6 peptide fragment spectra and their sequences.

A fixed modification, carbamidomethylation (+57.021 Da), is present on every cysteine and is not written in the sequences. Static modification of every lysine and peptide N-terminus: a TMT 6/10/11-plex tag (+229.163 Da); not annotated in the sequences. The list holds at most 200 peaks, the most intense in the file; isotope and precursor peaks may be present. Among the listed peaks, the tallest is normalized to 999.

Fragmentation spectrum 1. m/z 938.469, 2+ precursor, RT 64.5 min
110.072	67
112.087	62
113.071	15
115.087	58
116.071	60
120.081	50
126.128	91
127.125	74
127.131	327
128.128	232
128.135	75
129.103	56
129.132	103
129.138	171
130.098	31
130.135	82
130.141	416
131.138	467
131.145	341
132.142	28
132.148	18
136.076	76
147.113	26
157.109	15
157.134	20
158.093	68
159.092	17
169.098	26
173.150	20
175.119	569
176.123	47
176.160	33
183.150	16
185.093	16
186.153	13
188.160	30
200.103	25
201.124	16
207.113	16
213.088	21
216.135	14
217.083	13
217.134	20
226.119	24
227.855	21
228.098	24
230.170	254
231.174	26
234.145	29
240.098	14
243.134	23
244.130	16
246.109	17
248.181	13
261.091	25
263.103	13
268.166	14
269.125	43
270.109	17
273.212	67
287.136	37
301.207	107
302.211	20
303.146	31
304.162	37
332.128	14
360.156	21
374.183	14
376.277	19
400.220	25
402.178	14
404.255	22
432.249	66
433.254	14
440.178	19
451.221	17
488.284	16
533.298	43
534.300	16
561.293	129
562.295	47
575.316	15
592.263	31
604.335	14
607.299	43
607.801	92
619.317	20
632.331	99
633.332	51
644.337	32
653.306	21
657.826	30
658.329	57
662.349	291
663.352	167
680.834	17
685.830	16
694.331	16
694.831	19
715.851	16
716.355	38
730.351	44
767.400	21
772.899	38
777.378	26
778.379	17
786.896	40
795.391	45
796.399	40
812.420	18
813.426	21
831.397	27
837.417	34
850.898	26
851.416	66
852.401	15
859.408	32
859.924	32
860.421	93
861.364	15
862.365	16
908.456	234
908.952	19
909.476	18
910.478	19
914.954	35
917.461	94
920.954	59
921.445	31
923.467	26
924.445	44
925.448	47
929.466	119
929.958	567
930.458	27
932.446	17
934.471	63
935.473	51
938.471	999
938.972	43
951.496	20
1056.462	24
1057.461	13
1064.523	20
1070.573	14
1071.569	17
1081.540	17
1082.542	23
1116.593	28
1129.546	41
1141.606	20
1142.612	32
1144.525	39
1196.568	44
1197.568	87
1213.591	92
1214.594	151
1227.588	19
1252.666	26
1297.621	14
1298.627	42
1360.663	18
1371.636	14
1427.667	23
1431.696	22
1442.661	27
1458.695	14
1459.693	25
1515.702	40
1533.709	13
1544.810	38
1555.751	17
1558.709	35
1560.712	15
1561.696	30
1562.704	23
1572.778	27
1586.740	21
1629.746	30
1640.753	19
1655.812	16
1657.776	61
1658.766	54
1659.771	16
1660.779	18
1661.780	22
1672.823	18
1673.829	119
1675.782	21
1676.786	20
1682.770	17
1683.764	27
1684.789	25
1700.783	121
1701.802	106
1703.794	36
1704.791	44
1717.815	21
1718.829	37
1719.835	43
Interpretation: AMEAYRFDSSALER at M+1
Estimated confidence: very high
Species: Drosophila melanogaster
Identified fragments: Imm-R-NH3 = 112.087, Imm-F = 120.081, reporter ion = 126.128, reporter ion = 127.125, reporter ion = 127.131, reporter ion = 128.128, reporter ion = 128.135, reporter ion = 129.132, reporter ion = 129.138, reporter ion = 130.135, reporter ion = 130.141, reporter ion = 131.138, reporter ion = 131.145, reporter ion isotope = 132.142, reporter ion isotope = 132.148, Imm-Y = 136.076, y1-H2O = 157.109, y1-NH3 = 158.093, y1 = 175.119, y1 isotope = 176.123, internal SSA-H2O = 228.098, tag ion = 230.170, tag ion isotope = 231.174, internal SSA = 246.109, a1 = 273.212, y2-NH3 = 287.136, b1 = 301.207, b1 isotope = 302.211, y2 = 304.162, internal MEA = 332.128, y3-NH3 = 400.220, a2 = 404.255, b2 = 432.249, b2 isotope = 433.254, y4 = 488.284, a3 = 533.298, a3 isotope = 534.300, b3 = 561.293, b3 isotope = 562.295, y5 = 575.316, a4 = 604.335, b8^2 = 607.299, b8^2 isotope = 607.801, b4 = 632.331, b4 isotope = 633.332, y6-H2O = 644.337, y11^2 = 657.826, y11^2 isotope = 658.329, y6 = 662.349, y6 isotope = 663.352, b10^2 = 694.331, b10^2 isotope = 694.831, a5 = 767.400, y7 = 777.378, y7 isotope = 778.379, b5 = 795.391, b5 isotope = 796.399, y8 = 924.445, y8 isotope = 925.448, p-NH3^2 = 929.466, b6-NH3 = 934.471, b6-NH3 isotope = 935.473, b6 = 951.496, b7-NH3 = 1081.540, b7-NH3 isotope = 1082.542, b8-NH3 = 1196.568, b8-NH3 isotope = 1197.568, b8 = 1213.591, b8 isotope = 1214.594, y11-NH3 = 1297.621, y11-NH3 isotope = 1298.627, b11 = 1458.695, b11 isotope = 1459.693

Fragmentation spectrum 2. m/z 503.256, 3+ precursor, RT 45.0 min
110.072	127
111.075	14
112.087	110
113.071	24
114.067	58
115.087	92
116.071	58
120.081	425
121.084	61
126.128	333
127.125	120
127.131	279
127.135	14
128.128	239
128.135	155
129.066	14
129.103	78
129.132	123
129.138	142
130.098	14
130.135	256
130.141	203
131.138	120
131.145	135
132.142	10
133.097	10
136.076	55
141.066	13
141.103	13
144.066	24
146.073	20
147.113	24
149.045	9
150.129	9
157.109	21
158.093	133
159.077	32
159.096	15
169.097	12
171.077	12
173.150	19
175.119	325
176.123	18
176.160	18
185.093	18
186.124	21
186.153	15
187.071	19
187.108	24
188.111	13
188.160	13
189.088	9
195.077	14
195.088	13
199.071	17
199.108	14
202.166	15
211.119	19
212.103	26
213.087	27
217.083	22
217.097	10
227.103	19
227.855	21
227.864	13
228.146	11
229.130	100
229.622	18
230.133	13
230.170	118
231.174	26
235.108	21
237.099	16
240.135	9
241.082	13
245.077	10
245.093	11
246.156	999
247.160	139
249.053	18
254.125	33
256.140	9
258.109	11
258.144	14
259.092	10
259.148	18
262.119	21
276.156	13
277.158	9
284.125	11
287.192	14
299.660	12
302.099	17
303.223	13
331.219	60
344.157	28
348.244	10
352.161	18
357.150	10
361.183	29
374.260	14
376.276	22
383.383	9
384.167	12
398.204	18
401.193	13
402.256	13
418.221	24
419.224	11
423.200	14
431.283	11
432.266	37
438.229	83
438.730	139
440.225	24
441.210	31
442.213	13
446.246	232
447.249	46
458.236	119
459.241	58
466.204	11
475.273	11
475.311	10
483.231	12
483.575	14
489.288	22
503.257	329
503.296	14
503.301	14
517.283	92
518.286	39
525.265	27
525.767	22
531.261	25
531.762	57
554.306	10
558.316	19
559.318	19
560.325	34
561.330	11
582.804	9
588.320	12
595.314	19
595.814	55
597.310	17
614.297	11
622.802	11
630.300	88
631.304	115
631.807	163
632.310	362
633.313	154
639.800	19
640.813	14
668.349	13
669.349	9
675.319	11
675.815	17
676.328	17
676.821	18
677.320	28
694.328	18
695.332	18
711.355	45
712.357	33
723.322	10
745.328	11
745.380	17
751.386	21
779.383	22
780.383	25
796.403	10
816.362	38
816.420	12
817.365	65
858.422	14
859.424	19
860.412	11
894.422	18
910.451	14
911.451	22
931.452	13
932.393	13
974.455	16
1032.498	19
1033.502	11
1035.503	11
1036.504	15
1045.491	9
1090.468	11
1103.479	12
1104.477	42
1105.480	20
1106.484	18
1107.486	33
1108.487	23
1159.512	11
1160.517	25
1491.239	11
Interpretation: TDADFNRPDAR at M+1
Estimated confidence: very high
Species: Drosophila melanogaster
Identified fragments: Imm-R-NH3 = 112.087, Imm-F = 120.081, Imm-F isotope = 121.084, reporter ion = 126.128, reporter ion = 127.125, reporter ion = 127.131, reporter ion = 127.135, reporter ion = 128.128, reporter ion = 128.135, reporter ion = 129.132, reporter ion = 129.138, reporter ion = 130.135, reporter ion = 130.141, reporter ion = 131.138, reporter ion = 131.145, reporter ion isotope = 132.142, y1-H2O = 157.109, y1-NH3 = 158.093, internal DA-CO = 159.077, y1-NH3 isotope = 159.096, y1 = 175.119, y1 isotope = 176.123, internal PD-CO = 185.093, internal DA = 187.071, internal PD = 213.087, y2-H2O = 228.146, y2-NH3 = 229.130, y4^2 = 229.622, y2-NH3 isotope = 230.133, tag ion = 230.170, tag ion isotope = 231.174, y2 = 246.156, y2 isotope = 247.160, internal FN = 262.119, internal PDA = 284.125, internal DAD = 302.099, a1 = 303.223, b1 = 331.219, y3-NH3 = 344.157, y3 = 361.183, internal FNR = 418.221, internal FNR isotope = 419.224, y7^2 = 438.229, y7^2 isotope = 438.730, y4-H2O = 440.225, y4-NH3 = 441.210, y4-NH3 isotope = 442.213, b2 = 446.246, b2 isotope = 447.249, y4 = 458.236, y4 isotope = 459.241, internal NRPD = 483.231, a3 = 489.288, b3 = 517.283, b3 isotope = 518.286, b7^2 = 525.265, b7^2 isotope = 525.767, y9^2 = 531.261, y9^2 isotope = 531.762, y5-NH3 = 597.310, b4-H2O = 614.297, b9^2 = 631.304, b9^2 isotope = 631.807, b4 = 632.310, b4 isotope = 633.313, y6-NH3 = 711.355, y6-NH3 isotope = 712.357, a5 = 751.386, b5 = 779.383, b5 isotope = 780.383, y7-NH3 = 858.422, y7-NH3 isotope = 859.424, b7-NH3 = 1032.498, b7-NH3 isotope = 1033.502, y10-NH3 = 1159.512, y10-NH3 isotope = 1160.517

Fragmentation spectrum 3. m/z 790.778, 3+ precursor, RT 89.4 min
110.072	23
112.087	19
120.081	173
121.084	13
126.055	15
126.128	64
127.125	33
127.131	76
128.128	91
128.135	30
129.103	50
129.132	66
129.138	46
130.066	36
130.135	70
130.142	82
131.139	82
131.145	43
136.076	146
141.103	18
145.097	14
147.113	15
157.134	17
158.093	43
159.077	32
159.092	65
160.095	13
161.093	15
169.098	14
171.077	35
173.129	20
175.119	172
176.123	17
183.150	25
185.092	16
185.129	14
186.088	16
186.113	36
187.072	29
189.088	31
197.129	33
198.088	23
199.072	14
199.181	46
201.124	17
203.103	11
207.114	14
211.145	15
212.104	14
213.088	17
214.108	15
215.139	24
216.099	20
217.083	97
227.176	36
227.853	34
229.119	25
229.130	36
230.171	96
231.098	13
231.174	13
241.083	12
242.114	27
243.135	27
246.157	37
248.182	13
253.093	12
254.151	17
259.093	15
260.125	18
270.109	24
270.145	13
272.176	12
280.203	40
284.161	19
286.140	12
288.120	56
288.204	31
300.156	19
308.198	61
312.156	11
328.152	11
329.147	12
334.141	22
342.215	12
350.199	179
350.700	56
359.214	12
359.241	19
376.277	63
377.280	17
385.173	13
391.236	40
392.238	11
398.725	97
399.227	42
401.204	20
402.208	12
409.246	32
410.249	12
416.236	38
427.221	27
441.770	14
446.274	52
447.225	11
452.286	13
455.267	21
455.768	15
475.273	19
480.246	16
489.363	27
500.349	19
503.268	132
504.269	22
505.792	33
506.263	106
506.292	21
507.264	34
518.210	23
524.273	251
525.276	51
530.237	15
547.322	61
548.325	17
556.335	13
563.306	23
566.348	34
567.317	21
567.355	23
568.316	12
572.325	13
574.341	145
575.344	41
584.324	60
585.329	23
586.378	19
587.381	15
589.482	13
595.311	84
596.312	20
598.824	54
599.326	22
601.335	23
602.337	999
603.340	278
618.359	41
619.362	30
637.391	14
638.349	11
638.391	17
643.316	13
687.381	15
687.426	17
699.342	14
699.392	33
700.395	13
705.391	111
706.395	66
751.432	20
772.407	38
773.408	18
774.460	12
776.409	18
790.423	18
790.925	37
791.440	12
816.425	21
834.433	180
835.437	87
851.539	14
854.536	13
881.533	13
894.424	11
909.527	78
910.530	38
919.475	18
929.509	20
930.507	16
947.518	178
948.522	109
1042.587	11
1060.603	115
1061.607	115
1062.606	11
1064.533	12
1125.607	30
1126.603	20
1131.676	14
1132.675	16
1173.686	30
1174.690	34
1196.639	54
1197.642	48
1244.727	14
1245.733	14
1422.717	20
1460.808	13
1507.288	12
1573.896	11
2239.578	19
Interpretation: GESVPPITDAILLESATSLAR at M+1
Estimated confidence: very high
Species: Drosophila melanogaster
Identified fragments: Imm-R-NH3 = 112.087, reporter ion = 126.128, reporter ion = 127.125, reporter ion = 127.131, reporter ion = 128.128, reporter ion = 128.135, reporter ion = 129.132, reporter ion = 129.138, reporter ion = 130.135, reporter ion = 130.142, reporter ion = 131.139, reporter ion = 131.145, internal AI-CO = 157.134, y1-NH3 = 158.093, internal SA = 159.077, internal TS-CO = 161.093, internal TS-H2O = 171.077, internal SL-CO = 173.129, y1 = 175.119, y1 isotope = 176.123, internal PI-CO = 183.150, internal AI = 185.129, internal DA = 187.072, internal TS = 189.088, internal VP = 197.129, internal ES-H2O = 199.072, internal IL-CO = 199.181, internal SL = 201.124, internal PI = 211.145, internal IT = 215.139, internal ES = 217.083, internal IL = 227.176, y2-NH3 = 229.130, tag ion = 230.171, tag ion isotope = 231.174, internal SAT-H2O = 242.114, internal LE = 243.135, y2 = 246.157, internal SAT = 260.125, internal TDA-H2O = 270.109, internal SVP = 284.161, internal TDA = 288.120, internal DAI = 300.156, internal PPI = 308.198, y3-NH3 = 342.215, y3 = 359.241, internal ITDA = 401.204, internal ITDA isotope = 402.208, internal PPIT = 409.246, internal PPIT isotope = 410.249, b2 = 416.236, internal PITD = 427.221, y4 = 446.274, a3 = 475.273, b3 = 503.268, b3 isotope = 504.269, internal PPITD = 524.273, internal PPITD isotope = 525.276, y5 = 547.322, y5 isotope = 548.325, a4 = 574.341, a4 isotope = 575.344, b4-H2O = 584.324, b4-H2O isotope = 585.329, internal PPITDA = 595.311, internal PPITDA isotope = 596.312, y6-NH3 = 601.335, b4 = 602.337, b4 isotope = 603.340, y6 = 618.359, y6 isotope = 619.362, y7-H2O = 687.381, b5 = 699.392, b5 isotope = 700.395, y7 = 705.391, y7 isotope = 706.395, y8-H2O = 816.425, y8 = 834.433, y8 isotope = 835.437, a7 = 881.533, b7 = 909.527, b7 isotope = 910.530, y9-H2O = 929.509, y9-H2O isotope = 930.507, y9 = 947.518, y9 isotope = 948.522, y10-H2O = 1042.587, y10 = 1060.603, y10 isotope = 1061.607, y10 2nd isotope = 1062.606, b9 = 1125.607, b9 isotope = 1126.603, y11 = 1173.686, y11 isotope = 1174.690, b10 = 1196.639, b10 isotope = 1197.642, y12 = 1244.727, y12 isotope = 1245.733, y14 = 1460.808, y15 = 1573.896

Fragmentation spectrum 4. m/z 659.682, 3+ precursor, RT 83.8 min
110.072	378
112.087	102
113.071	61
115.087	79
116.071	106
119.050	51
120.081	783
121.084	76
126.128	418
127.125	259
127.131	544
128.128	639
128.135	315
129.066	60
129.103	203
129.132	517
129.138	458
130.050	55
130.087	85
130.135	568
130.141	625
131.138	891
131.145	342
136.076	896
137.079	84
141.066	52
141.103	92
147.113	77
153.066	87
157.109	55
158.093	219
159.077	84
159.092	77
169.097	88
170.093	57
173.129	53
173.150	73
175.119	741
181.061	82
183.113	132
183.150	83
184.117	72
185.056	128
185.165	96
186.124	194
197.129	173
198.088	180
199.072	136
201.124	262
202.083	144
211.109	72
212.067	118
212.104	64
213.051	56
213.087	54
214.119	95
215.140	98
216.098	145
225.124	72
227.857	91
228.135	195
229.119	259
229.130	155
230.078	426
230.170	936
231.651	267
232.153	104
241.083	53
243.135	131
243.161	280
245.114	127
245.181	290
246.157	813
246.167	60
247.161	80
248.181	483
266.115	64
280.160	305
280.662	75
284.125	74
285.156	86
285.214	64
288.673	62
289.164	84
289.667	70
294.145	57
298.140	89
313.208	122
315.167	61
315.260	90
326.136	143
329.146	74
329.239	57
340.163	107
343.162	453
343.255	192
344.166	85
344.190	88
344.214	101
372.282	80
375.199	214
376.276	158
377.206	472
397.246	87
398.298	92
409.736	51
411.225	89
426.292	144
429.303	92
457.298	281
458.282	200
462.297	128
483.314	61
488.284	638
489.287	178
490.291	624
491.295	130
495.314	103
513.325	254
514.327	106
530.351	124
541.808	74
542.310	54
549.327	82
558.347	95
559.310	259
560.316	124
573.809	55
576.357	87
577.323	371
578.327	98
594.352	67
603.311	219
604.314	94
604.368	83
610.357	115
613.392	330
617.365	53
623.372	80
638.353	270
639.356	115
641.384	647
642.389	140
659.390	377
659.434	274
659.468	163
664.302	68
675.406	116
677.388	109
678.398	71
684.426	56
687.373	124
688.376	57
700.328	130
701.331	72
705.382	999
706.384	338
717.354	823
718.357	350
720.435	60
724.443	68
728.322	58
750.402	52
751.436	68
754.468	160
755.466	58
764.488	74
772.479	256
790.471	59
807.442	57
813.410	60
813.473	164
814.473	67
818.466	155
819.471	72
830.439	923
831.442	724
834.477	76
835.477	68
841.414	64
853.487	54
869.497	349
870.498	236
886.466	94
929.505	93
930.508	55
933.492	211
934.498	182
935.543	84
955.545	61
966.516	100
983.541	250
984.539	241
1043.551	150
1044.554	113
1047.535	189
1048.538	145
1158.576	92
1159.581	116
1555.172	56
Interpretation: M[Oxidation]ISQLDNVLNDLEAR at M+1
Estimated confidence: very high
Species: Drosophila melanogaster
Identified fragments: Imm-R-NH3 = 112.087, reporter ion = 126.128, reporter ion = 127.125, reporter ion = 127.131, reporter ion = 128.128, reporter ion = 128.135, reporter ion = 129.132, reporter ion = 129.138, reporter ion = 130.135, reporter ion = 130.141, reporter ion = 131.138, reporter ion = 131.145, y1-H2O = 157.109, y1-NH3 = 158.093, y1 = 175.119, y2-NH3 = 229.130, tag ion = 230.170, y2 = 246.157, y2 isotope = 247.161, internal DNV = 329.146, internal LDN = 343.162, internal LDN isotope = 344.166, y3 = 375.199, b1 = 377.206, b2-CH4SO = 426.292, a2 = 462.297, y4 = 488.284, y4 isotope = 489.287, b2 = 490.291, b2 isotope = 491.295, b3-CH4SO = 513.325, b3-CH4SO isotope = 514.327, a3 = 549.327, b3-H2O = 559.310, b3-H2O isotope = 560.316, b3 = 577.323, b3 isotope = 578.327, y5 = 603.311, y5 isotope = 604.314, b4-CH4SO = 641.384, b4-CH4SO isotope = 642.389, a4 = 677.388, a4 isotope = 678.398, b4-H2O = 687.373, b4-H2O isotope = 688.376, y6-NH3 = 700.328, y6-NH3 isotope = 701.331, b4 = 705.382, b4 isotope = 706.384, y6 = 717.354, y6 isotope = 718.357, b5-CH4SO = 754.468, b5-CH4SO isotope = 755.466, a5 = 790.471, y7-NH3 = 813.410, b5 = 818.466, b5 isotope = 819.471, y7 = 830.439, y7 isotope = 831.442, b6-CH4SO = 869.497, b6-CH4SO isotope = 870.498, y8 = 929.505, y8 isotope = 930.508, b6 = 933.492, b6 isotope = 934.498, b7-CH4SO = 983.541, b7-CH4SO isotope = 984.539, y9 = 1043.551, y9 isotope = 1044.554, b7 = 1047.535, b7 isotope = 1048.538, y10 = 1158.576, y10 isotope = 1159.581

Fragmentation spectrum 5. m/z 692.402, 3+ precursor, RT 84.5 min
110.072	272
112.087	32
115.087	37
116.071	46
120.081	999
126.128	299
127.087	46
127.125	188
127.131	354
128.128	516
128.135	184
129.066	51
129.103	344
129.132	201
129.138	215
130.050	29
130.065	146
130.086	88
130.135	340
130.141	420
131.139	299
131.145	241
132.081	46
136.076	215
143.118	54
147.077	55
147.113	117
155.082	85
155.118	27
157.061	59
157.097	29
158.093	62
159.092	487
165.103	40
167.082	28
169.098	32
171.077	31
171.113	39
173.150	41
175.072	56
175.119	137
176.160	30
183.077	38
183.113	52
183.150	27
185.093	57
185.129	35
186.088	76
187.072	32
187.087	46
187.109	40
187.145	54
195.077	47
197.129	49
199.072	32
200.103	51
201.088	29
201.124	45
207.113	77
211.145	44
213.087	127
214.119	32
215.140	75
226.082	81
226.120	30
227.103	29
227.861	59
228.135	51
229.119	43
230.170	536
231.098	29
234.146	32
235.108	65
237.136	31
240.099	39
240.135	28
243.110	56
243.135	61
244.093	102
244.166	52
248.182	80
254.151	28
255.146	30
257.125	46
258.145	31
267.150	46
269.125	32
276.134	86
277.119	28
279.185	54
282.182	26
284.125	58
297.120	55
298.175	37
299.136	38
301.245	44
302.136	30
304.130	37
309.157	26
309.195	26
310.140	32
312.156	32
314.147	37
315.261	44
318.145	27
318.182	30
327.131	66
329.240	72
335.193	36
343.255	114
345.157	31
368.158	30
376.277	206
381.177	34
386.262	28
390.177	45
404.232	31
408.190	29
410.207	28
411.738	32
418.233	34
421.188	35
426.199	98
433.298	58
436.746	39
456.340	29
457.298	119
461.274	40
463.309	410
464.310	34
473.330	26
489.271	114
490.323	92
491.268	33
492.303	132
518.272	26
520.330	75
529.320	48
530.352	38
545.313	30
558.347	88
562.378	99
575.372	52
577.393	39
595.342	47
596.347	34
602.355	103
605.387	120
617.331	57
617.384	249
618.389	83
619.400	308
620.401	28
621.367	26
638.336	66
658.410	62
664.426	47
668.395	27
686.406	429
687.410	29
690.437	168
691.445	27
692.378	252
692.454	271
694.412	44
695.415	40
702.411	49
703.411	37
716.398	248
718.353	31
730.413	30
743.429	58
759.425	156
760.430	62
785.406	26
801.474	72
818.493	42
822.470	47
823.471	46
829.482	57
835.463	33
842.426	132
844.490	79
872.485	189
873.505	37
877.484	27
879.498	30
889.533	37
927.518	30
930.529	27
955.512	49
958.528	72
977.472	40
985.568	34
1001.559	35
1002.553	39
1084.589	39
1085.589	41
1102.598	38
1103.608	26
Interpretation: LFPDGIETIELPSGK at M+1
Estimated confidence: high
Identified fragments: Imm-F = 120.081, reporter ion = 126.128, reporter ion = 127.125, reporter ion = 127.131, reporter ion = 128.128, reporter ion = 128.135, reporter ion = 129.132, reporter ion = 129.138, reporter ion = 130.135, reporter ion = 130.141, reporter ion = 131.139, reporter ion = 131.145, tag ion = 230.170, y4^2 = 309.195, a1 = 315.261, b1 = 343.255, y1 = 376.277, y2 = 433.298, b2 = 490.323, y3 = 520.330, y4 = 617.384, y4 isotope = 618.389, b4 = 702.411, b4 isotope = 703.411, b5 = 759.425, b5 isotope = 760.430, b7 = 1001.559, b8-H2O = 1084.589, b8-H2O isotope = 1085.589, b8 = 1102.598, b8 isotope = 1103.608

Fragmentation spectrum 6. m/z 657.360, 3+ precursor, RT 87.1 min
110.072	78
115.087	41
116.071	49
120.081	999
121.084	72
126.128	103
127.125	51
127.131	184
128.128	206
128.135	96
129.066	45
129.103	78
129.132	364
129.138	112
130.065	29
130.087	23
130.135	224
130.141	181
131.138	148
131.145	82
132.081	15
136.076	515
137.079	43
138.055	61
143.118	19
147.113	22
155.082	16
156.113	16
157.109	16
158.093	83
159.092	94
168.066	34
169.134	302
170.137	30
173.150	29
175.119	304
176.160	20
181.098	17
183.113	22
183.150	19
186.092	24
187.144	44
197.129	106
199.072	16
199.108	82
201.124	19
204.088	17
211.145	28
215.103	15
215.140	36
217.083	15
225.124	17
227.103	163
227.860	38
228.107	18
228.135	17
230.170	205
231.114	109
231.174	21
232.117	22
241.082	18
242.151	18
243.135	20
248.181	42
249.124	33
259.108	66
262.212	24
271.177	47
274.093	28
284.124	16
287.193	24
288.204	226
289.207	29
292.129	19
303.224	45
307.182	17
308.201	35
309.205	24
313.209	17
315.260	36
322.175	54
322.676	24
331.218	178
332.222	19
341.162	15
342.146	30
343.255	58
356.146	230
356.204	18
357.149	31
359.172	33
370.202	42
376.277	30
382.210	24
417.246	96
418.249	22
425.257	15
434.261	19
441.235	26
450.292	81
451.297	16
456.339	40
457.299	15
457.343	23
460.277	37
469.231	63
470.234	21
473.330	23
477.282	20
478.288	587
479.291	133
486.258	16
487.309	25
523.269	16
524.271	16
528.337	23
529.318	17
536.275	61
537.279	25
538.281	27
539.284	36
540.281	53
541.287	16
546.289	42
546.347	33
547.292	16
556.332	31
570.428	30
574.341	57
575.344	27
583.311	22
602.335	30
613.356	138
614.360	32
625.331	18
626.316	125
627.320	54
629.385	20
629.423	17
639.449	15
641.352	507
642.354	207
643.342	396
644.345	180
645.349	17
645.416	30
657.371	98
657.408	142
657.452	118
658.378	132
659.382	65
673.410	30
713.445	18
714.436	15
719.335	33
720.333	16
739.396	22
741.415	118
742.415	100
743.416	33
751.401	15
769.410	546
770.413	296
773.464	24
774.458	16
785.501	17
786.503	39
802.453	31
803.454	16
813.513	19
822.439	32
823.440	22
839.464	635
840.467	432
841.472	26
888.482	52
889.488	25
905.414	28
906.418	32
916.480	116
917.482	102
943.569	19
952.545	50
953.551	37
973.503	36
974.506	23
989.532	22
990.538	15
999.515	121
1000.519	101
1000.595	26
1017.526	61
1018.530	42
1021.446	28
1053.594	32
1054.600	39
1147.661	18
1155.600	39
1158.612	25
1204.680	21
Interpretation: TFYQFTLPVPEELR at M+1
Estimated confidence: very high
Identified fragments: Imm-F = 120.081, Imm-F isotope = 121.084, reporter ion = 126.128, reporter ion = 127.125, reporter ion = 127.131, reporter ion = 128.128, reporter ion = 128.135, reporter ion = 129.132, reporter ion = 129.138, reporter ion = 130.135, reporter ion = 130.141, reporter ion = 131.138, reporter ion = 131.145, Imm-Y = 136.076, Imm-Y isotope = 137.079, y1-H2O = 157.109, y1-NH3 = 158.093, internal PV-CO = 169.134, internal PV-CO isotope = 170.137, y1 = 175.119, internal LP-CO = 183.150, internal TL-CO = 187.144, internal PV = 197.129, internal PE-CO = 199.108, internal LP = 211.145, internal TL = 215.140, internal EL-H2O = 225.124, internal PE = 227.103, internal PE isotope = 228.107, tag ion = 230.170, internal FT-H2O = 231.114, tag ion isotope = 231.174, internal FT-H2O isotope = 232.117, internal EL = 243.135, internal FT = 249.124, y2-NH3 = 271.177, y2 = 288.204, y2 isotope = 289.207, internal YQ = 292.129, a1 = 303.224, y5^2 = 322.175, y5^2 isotope = 322.676, b1 = 331.218, b1 isotope = 332.222, internal PEE = 356.146, internal PEE isotope = 357.149, y3 = 417.246, y3 isotope = 418.249, a2 = 450.292, a2 isotope = 451.297, b2-H2O = 460.277, internal PEEL = 469.231, internal PEEL isotope = 470.234, b2 = 478.288, b2 isotope = 479.291, y4 = 546.289, y4 isotope = 547.292, a3 = 613.356, a3 isotope = 614.360, y5-H2O = 625.331, y5-NH3 = 626.316, y5-NH3 isotope = 627.320, b3 = 641.352, b3 isotope = 642.354, y5 = 643.342, y5 isotope = 644.345, y5 2nd isotope = 645.349, a4 = 741.415, a4 isotope = 742.415, a4 2nd isotope = 743.416, b4-H2O = 751.401, b4 = 769.410, b4 isotope = 770.413, y7-NH3 = 822.439, y7-NH3 isotope = 823.440, y7 = 839.464, y7 isotope = 840.467, y7 2nd isotope = 841.472, a5 = 888.482, a5 isotope = 889.488, b5 = 916.480, b5 isotope = 917.482, y8 = 952.545, y8 isotope = 953.551, a6 = 989.532, a6 isotope = 990.538, b6-H2O = 999.515, b6-H2O isotope = 1000.519, b6 = 1017.526, b6 isotope = 1018.530, y9 = 1053.594, y9 isotope = 1054.600

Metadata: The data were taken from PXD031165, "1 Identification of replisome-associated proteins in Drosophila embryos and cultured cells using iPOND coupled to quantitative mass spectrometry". The biological material was derived from Drosophila melanogaster. The sample: extract: iPOND streptavidin pull-down of EdU-labelled nascent chromatin; multiplexed conditions: EdU pulse and thymidine chase replicates. The protease here was trypsin. Fragmentation technique: HCD.